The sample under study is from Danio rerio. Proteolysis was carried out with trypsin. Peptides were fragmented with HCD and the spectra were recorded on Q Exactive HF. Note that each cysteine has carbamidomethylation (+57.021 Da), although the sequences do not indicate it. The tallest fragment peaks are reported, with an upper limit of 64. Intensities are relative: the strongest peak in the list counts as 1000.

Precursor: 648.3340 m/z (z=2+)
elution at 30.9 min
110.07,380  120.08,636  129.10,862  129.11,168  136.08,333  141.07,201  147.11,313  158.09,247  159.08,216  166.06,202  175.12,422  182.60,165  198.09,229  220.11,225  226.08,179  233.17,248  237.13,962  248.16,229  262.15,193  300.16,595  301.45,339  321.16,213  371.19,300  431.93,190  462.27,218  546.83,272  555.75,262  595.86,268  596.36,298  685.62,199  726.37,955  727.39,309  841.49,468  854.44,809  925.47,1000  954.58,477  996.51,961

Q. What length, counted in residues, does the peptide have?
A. 12 residues in total.

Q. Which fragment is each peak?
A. 925.47 (y8), 996.51 (y9), 726.37 (y6), 854.44 (y7), 300.16 (b3), 175.12 (y1), 136.08 (imm. Y), 371.19 (b4), 158.09 (y1-NH3), 462.27 (y4), 159.08 (a2), 262.15 (y2), 129.11 (imm. R)

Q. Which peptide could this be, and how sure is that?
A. ADIAAQYTTVSR (99%)

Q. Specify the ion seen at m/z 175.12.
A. The ion observed at m/z 175.12 is y1. It represents the last residue (R), charge 1+.

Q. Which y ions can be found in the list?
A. y1, y2, y4, y6, y7, y8 and y9.

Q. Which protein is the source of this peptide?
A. N-sulfoglucosamine sulfohydrolase (sulfamidase) (sgsh, B0V3V9), residues 243 to 254.

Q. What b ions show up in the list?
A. b3 and b4.